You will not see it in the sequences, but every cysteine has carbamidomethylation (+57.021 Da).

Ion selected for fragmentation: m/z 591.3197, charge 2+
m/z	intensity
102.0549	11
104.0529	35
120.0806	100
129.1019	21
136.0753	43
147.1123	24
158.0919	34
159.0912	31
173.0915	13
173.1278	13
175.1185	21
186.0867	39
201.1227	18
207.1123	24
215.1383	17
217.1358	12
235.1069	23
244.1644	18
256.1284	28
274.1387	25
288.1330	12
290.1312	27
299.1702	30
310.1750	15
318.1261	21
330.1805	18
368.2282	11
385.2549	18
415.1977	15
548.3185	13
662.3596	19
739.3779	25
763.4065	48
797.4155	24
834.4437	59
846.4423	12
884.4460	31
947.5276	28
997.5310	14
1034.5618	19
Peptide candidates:
#1 FSLATNYPIR (99%)
Mods: none
Bonds covered: 8 of 9
Neutral mass: 1180.625 Da
Residues whose order the peaks leave open: P8-I9
Ion assignments: 175.1185 -> y1; 385.2549 -> y3; 548.3185 -> y4; 662.3596 -> y5; 763.4065 -> y6; 834.4437 -> y7; 947.5276 -> y8; 1034.5618 -> y9; 235.1069 -> b2; 158.0919 -> y1-NH3; 368.2282 -> y3-NH3; 330.1805 -> b3-H2O; 207.1123 -> a2; 173.0915 -> internal AT; 173.1278 -> internal SL-CO; 201.1227 -> internal SL; 120.0806 -> immonium F; 136.0753 -> immonium Y

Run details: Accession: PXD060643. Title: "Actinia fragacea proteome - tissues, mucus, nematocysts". The biological source of the sample is Actinia fragacea. Sample conditions: material: nematocysts; extract: SDT buffer protein extract, trypsin digest. Enzymatic digestion was performed using trypsin. MS instrument: Q Exactive HF.